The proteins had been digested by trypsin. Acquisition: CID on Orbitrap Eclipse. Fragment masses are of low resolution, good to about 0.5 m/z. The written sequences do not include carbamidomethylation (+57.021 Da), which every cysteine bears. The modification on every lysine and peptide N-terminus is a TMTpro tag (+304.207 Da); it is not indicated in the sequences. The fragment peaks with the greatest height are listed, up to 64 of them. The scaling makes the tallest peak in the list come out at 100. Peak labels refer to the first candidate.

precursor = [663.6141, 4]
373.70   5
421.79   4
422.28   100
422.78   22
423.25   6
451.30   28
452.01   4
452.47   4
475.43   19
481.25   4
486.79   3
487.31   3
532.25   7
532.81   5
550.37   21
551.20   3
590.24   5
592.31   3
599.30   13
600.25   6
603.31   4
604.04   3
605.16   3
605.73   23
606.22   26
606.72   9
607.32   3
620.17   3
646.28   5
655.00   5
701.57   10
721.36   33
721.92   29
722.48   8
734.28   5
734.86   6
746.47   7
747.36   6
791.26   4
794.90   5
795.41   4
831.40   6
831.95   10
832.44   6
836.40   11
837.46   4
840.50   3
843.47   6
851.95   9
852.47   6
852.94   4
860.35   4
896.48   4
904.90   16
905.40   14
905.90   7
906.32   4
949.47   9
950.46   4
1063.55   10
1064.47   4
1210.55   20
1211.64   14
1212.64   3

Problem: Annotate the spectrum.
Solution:
422.28 y5^2
721.36 y10^2
451.30 y1
550.37 y2
1210.55 b7
475.43 b5^2
904.90 b12^2
1211.64 b7 isotope
836.40 b4
1063.55 b6
851.95 y12^2
949.47 b5
746.47 y4
794.90 y11^2
373.70 y4^2
950.46 b5 isotope
837.46 b4 isotope
1064.47 b6 isotope
551.20 y2 isotope
486.79 y6^2
840.50 b11^2

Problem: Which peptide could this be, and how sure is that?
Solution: TDEWINFPWSVEPPVVK
Estimated probability: 99%

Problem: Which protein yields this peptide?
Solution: Xanthine-guanine phosphoribosyltransferase (KY5_4219, A0A291QCL4), residues 141 to 157.

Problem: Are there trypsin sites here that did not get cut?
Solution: Missed sites: 0.

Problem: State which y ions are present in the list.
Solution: y1, y2, y4, y5, y6, y10, y11 and y12.

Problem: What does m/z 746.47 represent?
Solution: Peak m/z 746.47 -> y4: the last 4 residues (PVVK), charge 1+.